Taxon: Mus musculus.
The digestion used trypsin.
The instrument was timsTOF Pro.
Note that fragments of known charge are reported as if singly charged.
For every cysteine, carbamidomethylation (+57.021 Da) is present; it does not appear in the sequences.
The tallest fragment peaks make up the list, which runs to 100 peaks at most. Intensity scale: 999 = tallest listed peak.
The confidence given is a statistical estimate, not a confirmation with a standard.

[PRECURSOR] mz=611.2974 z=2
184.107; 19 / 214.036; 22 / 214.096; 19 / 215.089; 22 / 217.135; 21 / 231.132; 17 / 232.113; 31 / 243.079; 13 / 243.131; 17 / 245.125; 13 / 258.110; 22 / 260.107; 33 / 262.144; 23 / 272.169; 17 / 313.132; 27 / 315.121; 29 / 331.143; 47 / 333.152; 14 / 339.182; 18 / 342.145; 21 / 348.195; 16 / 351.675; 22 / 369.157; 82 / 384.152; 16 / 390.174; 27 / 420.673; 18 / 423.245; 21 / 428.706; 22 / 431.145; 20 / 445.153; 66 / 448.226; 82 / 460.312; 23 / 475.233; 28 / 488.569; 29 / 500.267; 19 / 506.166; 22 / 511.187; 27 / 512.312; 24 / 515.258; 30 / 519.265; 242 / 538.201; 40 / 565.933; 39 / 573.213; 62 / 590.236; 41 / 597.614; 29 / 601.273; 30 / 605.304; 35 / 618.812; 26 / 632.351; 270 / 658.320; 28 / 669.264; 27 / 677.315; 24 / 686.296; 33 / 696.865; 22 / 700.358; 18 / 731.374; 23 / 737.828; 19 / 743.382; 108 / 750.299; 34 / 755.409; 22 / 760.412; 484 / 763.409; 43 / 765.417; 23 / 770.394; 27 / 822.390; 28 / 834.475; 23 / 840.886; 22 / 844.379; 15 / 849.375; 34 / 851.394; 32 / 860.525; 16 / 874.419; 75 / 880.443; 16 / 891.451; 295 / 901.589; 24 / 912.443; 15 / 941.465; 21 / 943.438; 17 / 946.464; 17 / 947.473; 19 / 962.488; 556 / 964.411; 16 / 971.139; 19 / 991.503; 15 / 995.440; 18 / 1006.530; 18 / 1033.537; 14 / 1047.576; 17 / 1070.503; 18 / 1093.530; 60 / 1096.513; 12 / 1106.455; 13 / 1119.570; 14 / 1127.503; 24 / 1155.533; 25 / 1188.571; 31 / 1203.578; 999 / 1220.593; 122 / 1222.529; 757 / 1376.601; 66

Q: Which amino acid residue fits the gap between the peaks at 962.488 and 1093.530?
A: That is a gap of 131.042, so it matches methionine (M) (residue mass 131.040).

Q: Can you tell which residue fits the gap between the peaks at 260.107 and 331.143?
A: The distance between the peaks is 71.036, which fits the residue mass of alanine (A), 71.037.

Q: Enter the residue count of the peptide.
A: Residues: 10.

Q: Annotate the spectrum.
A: [(448.226, "y3+"), (519.265, "y4+"), (632.351, "y5+"), (760.412, "y6+"), (891.451, "y7+"), (962.488, "y8+"), (1093.530, "y9+"), (260.107, "b2+"), (331.143, "b3+"), (590.236, "b5+"), (245.125, "y2-NH3+"), (743.382, "y6-NH3+"), (874.419, "y7-NH3+"), (243.079, "b2-NH3+"), (313.132, "b3-H2O+"), (445.153, "b4-NH3+"), (573.213, "b5-NH3+"), (686.296, "b6-NH3+"), (232.113, "a2+")]

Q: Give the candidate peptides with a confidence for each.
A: QMAMQIAWSR, almost certain

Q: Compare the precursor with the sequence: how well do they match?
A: The theoretical m/z is 611.2970, which gives an error of +0.7 ppm.

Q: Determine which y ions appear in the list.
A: y3, y4, y5, y6, y7, y8 and y9.

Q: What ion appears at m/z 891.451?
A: Assignment for m/z 891.451: y7+, i.e. the last 7 residues (MQIAWSR), charge 1+.

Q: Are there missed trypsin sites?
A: No.